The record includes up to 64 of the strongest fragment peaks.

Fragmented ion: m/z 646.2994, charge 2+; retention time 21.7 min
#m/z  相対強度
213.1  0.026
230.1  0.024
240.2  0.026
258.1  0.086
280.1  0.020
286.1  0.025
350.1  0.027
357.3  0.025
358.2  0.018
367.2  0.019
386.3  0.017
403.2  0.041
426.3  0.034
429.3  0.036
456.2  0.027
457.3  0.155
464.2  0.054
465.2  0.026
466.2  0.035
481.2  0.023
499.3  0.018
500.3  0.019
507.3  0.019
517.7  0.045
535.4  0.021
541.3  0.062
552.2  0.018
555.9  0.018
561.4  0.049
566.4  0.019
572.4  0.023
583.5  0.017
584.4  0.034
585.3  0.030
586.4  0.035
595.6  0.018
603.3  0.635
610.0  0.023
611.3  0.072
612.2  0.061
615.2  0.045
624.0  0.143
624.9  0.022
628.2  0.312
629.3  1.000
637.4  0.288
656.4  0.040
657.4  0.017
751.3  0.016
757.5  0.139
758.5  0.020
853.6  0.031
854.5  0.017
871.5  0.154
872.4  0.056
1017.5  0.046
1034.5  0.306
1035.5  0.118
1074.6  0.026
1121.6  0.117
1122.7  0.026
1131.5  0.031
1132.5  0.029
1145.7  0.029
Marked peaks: 240.2 b2-H2O | 258.1 b2 | 403.2 b3-H2O | 426.3 y4 | 535.4 b4 | 541.3 y5 | 561.4 y10++ | 637.4 precursor-H2O++ | 656.4 y6 | 657.4 y6 13C | 757.5 y7 | 758.5 y7 13C | 871.5 y8 | 872.4 y8 13C | 1017.5 y9-NH3 | 1034.5 y9 | 1035.5 y9 13C | 1074.6 b9 | 1121.6 y10 | 1122.7 y10 13C
Putative peptide: (cam)-LSYNTDDAHAK
Confidence: 0.80

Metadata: The origin of the sample is Bacillus subtilis subsp. subtilis str. 168. Experimental condition: strain: 168 trp+; material: cells; extract: Lys-C digest; method: LTQ Orbitrap Elite, CID. Dissociation method: CID. Fragment masses are of low resolution, good to about 0.5 m/z.